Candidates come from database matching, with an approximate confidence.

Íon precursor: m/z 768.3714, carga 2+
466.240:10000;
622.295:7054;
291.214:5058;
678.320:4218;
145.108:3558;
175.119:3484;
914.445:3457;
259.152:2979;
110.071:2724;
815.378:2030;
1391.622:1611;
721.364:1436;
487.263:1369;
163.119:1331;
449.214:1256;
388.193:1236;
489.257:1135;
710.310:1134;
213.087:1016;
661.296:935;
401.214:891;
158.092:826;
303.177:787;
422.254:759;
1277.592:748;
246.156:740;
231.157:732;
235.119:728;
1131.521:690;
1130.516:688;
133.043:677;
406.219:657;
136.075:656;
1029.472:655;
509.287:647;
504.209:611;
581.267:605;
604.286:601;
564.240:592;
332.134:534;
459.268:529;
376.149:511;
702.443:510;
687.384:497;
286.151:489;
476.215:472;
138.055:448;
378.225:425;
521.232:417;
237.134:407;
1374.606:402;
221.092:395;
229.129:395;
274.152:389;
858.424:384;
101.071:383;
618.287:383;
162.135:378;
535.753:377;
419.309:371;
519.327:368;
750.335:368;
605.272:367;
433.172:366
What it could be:
1) [iTRAQ4plex]-NFTDVHPDYGAR (confidence 99%)
Modifications: an iTRAQ 4-plex tag on the N-terminus
Monoisotopic mass: 1534.7286 Da
Error: -0.3 ppm
Bond coverage: 11 of 11
Source protein: Catalase (Cat, P24270)
Residues: 481-492
Observed mass: 1534.728 Da
Stretches of unproven order: none
Peak assignments:
y1	175.119
y2	246.156
y3	303.177
y4	466.240
y5	581.267
y6	678.320
y7	815.378
y8	914.445
y9	1029.472
y10	1130.516
y11	1277.592
b1	259.152
b2	406.219
b4	622.295
b5	721.364
b6	858.424
b8^2	535.753
y1-17	158.092
y2-17	229.129
y3-17	286.151
y4-17	449.214
y5-17	564.240
y6-17	661.296
b3-18	489.257
b4-18	604.286
b4-17	605.272
a1	231.157
a2	378.225
int PD	213.087
int YG	221.092
int HP	235.119
int VH	237.134
int PDY	376.149
int PDYG	433.172
int PDYGA	504.209
immonium H	110.071
immonium Y	136.075
cleaved tag	145.108
y10 M+1	1131.521

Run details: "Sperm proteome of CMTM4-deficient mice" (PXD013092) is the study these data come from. In terms of species, the sample is from Mus musculus. The sample: material: sperm; itraq mix: Cmtm4 knockout and wild type. The digestion used trypsin. The instrument in this experiment was Q Exactive.